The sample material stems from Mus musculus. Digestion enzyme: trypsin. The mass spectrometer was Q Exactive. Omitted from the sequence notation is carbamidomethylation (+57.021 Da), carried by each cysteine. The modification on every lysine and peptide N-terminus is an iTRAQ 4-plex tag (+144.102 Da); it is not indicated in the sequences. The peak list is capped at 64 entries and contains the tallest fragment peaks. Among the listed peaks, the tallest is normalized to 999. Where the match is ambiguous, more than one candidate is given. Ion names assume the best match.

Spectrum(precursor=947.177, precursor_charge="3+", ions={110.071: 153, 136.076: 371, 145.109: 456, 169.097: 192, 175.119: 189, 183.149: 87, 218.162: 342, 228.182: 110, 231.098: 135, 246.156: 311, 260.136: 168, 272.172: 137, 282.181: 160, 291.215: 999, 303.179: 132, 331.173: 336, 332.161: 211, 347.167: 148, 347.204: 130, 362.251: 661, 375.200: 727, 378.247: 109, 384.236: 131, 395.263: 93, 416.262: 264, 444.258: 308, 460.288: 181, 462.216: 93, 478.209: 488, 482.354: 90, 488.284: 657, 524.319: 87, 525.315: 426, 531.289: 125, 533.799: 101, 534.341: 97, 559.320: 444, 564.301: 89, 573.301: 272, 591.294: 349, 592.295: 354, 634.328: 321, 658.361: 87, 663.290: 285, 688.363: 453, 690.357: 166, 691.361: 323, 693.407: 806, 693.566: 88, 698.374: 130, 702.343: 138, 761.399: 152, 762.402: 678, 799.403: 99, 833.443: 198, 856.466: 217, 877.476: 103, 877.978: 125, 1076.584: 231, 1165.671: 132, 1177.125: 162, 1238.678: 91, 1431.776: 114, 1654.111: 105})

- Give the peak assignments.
  291.215 = y1, 362.251 = y2, 525.315 = y3, 693.407 = y5, 347.204 = y5^2, 856.466 = y6, 1076.584 = y18^2, 246.156 = b1, 375.200 = b2, 488.284 = b3, 559.320 = b4, 688.363 = b5, 877.476 = b15^2, 218.162 = a1, 460.288 = a3, 169.097 = PA internal, 231.098 = ET internal, 282.181 = PIA internal, 332.161 = TVM internal, 395.263 = PIAI internal, 136.076 = immonium Y, 145.109 = whole tag, 877.978 = b15^2 13C

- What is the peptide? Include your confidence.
    TELAEPIAIRPTSETVMYPAYAK - 99%